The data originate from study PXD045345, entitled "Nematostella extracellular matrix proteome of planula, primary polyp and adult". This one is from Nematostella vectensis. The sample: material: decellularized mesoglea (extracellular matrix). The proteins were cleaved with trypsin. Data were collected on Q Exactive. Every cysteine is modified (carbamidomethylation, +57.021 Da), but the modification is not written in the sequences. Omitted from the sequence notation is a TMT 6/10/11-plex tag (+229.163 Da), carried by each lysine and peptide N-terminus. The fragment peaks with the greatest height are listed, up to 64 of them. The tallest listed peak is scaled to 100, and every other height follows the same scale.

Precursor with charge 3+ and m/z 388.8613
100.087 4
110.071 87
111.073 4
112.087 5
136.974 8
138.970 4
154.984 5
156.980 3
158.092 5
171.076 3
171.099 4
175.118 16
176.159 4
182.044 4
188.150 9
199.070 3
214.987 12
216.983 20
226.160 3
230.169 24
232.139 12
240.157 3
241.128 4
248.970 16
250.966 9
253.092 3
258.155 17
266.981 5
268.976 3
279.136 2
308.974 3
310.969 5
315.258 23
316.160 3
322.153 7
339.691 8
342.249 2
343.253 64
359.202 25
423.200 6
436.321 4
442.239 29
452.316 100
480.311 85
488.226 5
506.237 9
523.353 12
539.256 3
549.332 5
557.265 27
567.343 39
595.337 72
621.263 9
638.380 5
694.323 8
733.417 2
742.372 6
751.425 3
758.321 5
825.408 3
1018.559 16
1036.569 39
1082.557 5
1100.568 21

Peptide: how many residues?
A total of 7 residues.

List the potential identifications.
IHDM[Oxidation]TM[Oxidation]R
Est. probability: 0.99

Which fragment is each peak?
a2	452.316
H immonium	110.071
b2	480.311
b3	595.337
b1	343.253
a3	567.343
y3-CH4SO	359.202
cleaved tag	230.169
a1	315.258
y2-CH4SO	258.155
y1	175.118
y4-CH4SO	506.237
y5-CH4SO	621.263
y2	322.153
y3	423.200
b4	742.372
y6-CH4SO	758.321
R-NH3 immonium	112.087
y1-NH3	158.092
H immonium iso1	111.073
HD internal	253.092
b5-H2O	825.408